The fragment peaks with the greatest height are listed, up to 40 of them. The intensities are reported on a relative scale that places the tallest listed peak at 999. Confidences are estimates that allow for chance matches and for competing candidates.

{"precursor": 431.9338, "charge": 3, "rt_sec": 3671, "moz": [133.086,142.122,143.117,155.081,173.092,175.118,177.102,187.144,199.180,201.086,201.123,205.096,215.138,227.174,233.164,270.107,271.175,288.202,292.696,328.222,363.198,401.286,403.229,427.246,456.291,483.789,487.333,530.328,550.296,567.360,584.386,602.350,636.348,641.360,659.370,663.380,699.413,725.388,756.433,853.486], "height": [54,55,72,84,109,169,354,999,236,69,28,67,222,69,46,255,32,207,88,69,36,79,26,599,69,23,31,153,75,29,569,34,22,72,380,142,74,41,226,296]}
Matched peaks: 155.081 int. PG | 187.144 a2 | 199.180 int. IL-CO | 201.123 y2-NH3 | 215.138 b2 | 227.174 int. IL | 270.107 int. PGD | 292.696 y5++ | 328.222 b3 | 427.246 y8++ | 483.789 y9++ | 487.333 y4 | 567.360 y5-NH3 | 584.386 y5 | 636.348 int. PGDPLR | 699.413 y6 | 756.433 y7 | 853.486 y8
Best hit: TILLPGDPLRAK [99%]
Elemental formula: C59H104N16O16
Intensity explained: 63%
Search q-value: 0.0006
Observed mass: 1292.780 Da
Order taken from the database: T1-I2, L9-K12

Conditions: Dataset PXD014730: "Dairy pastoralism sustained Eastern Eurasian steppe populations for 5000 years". Sample conditions: organism: Homo sapiens (ancient); material: dental calculus; extract: demineralized, SP3 protein extraction. Protein cleavage by trypsin. Spectra from Q Exactive.